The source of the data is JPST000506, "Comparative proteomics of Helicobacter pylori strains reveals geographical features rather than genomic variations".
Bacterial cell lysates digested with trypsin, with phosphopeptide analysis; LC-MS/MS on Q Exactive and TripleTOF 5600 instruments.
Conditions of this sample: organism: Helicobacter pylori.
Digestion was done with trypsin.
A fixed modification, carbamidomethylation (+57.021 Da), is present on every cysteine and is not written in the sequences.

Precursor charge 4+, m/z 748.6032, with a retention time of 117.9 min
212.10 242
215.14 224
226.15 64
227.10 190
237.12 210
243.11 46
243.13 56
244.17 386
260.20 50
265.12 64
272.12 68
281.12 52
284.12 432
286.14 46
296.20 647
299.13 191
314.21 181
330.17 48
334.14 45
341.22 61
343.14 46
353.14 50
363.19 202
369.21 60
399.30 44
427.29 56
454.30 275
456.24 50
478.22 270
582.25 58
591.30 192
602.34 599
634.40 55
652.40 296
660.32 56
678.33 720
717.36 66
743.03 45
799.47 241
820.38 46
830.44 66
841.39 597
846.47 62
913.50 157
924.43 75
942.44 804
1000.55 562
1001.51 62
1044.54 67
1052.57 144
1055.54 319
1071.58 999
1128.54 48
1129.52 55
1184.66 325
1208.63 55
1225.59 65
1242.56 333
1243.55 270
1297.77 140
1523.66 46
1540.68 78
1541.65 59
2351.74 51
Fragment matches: {"int(PNS-H2O)": 281.12, "int(PEG)": 284.12, "int(PNS)": 299.13, "int(LDT)": 330.17, "y3": 363.19, "y4": 478.22, "int(PNSPEG)": 582.25, "y5": 591.30, "y6-H2O": 660.32, "y6": 678.33, "y13-H2O++": 717.36, "y7": 841.39, "y8-H2O": 924.43, "y8": 942.44, "y9": 1055.54, "b11": 1242.56, "b11 iso1": 1243.55, "b14-NH3": 1523.66, "b14": 1540.68}
Peptide call: SLQNMTHSTQNPNSPEGLLTYSLDTDK (probable)
Chemical formula: C125H199N35O48S
Calculated mass: 2990.3927 Da
Explained intensity: 40%
Backbone bonds with an ion: 9 of 26
Order not fixed by the main ion series: S1-N11, P12-S14, P15-L18, T25-K27